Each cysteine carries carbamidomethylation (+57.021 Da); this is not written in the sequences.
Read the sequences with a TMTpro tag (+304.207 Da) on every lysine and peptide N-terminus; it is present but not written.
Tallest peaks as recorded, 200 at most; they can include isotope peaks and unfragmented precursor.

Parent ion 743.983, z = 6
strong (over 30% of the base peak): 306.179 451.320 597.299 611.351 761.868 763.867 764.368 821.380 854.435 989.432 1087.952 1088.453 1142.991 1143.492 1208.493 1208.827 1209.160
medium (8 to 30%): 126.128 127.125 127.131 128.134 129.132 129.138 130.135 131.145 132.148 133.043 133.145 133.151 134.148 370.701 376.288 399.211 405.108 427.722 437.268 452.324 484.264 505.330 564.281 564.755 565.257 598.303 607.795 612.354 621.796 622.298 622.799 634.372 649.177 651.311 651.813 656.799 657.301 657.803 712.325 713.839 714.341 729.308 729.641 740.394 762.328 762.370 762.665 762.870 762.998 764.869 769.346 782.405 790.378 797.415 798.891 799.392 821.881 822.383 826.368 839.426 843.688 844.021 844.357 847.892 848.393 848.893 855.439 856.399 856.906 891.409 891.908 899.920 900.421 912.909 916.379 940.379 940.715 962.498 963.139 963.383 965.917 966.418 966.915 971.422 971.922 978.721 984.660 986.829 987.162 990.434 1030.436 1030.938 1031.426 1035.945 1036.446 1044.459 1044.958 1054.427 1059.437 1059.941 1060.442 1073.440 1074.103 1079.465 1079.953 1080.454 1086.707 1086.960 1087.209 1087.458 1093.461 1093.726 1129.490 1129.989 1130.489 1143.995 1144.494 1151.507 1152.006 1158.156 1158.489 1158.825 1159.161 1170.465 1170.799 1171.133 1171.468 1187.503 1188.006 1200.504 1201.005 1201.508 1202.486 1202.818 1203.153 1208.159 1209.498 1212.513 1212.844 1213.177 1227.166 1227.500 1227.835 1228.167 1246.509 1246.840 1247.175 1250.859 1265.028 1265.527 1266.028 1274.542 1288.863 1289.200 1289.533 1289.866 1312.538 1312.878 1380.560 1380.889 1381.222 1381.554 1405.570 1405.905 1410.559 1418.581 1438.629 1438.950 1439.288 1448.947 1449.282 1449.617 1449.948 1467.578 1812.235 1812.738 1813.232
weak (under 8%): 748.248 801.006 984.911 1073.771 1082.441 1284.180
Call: DCDGGYRPSPLGDSCEDVDECEDPQSSCLGGECK, firm
Molecular formula: C165[13C]14H278N46[15N]4O72S5
Monoisotopic mass: 4457.8584 Da
Backbone bonds with an ion: 31 of 33
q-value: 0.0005
Protein match: Latent-transforming growth factor beta-binding protein 2 (LTBP2, Q14767)
Residues: 1119-1152
Organism: Homo sapiens
Order taken from the database: C21-E22, P24-Q25
Ions assigned:
y1: 451.32
y2: 611.35
y2++: 306.18
y3: 740.39
y3++: 370.70
y4: 797.42
y4++: 399.21
y5: 854.44
y5++: 427.72
y6++: 484.26
y7++: 564.28
y8++: 607.80
y9++: 651.31
y11++: 763.87
y12++: 821.38
y14++: 965.92
y15++: 1030.44
y16++: 1087.95
b7++: 564.76
b9++: 656.80
b11++: 761.87
b12++: 790.38
b13++: 847.89
b15++: 971.42
b16++: 1035.95
b17++: 1093.46
b18++: 1142.99
b19++: 1200.50
b20++: 1265.03
c1: 437.27
c2: 597.30
c3: 712.33
c4: 769.35
c5: 826.37
c6: 989.43
c8++: 621.80
c10++: 713.84
c12++: 798.89
c13++: 856.40
c14++: 899.92
c16++: 1044.46
c18++: 1151.51
z4+H: 782.41
z5+H: 839.43
int. CED: 405.11
immonium C(cam): 133.04
tag reporter: 126.13
tag reporter: 127.13
tag reporter: 127.13
tag reporter: 128.13
tag reporter: 129.13
tag reporter: 129.14
tag reporter: 130.14
tag reporter: 131.15
tag reporter: 132.15
tag reporter: 133.15
tag reporter: 133.15
tag reporter: 134.15
y1 isotope: 452.32
b7++ isotope: 565.26
c2 isotope: 598.30
y2 isotope: 612.35
c8++ isotope: 622.30
c8++ 2nd isotope: 622.80
y9++ isotope: 651.81
b9++ isotope: 657.30
b9++ 2nd isotope: 657.80
c10++ isotope: 714.34
b11++ isotope: 762.37
b11++ 2nd isotope: 762.87
y11++ isotope: 764.37
y11++ 2nd isotope: 764.87
c12++ isotope: 799.39
y12++ isotope: 821.88
y12++ 2nd isotope: 822.38
b13++ isotope: 848.39
b13++ 2nd isotope: 848.89
y5 isotope: 855.44
c13++ isotope: 856.91
c14++ isotope: 900.42
y14++ isotope: 966.42
y14++ 2nd isotope: 966.92
b15++ isotope: 971.92
c6 isotope: 990.43
y15++ isotope: 1030.94
b16++ isotope: 1036.45
c16++ isotope: 1044.96
y16++ isotope: 1088.45
b18++ isotope: 1143.49
b18++ 2nd isotope: 1144.00
b18++ 3rd isotope: 1144.49
c18++ isotope: 1152.01
b19++ isotope: 1201.01
b19++ 2nd isotope: 1201.51
b20++ isotope: 1265.53
b20++ 2nd isotope: 1266.03

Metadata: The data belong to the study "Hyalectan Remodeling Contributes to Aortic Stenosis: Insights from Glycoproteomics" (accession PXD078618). organism=Homo sapiens. The sample: material: aortic valve leaflet; extract: guanidine HCl extract, glycopeptide enriched (HILIC-Z); multiplexed groups: control valve, noncalcified and calcified regions of diseased valve, pooled reference. Peptides were generated by digestion with trypsin. Mass spectrometer Orbitrap Ascend, fragmentation EThcD.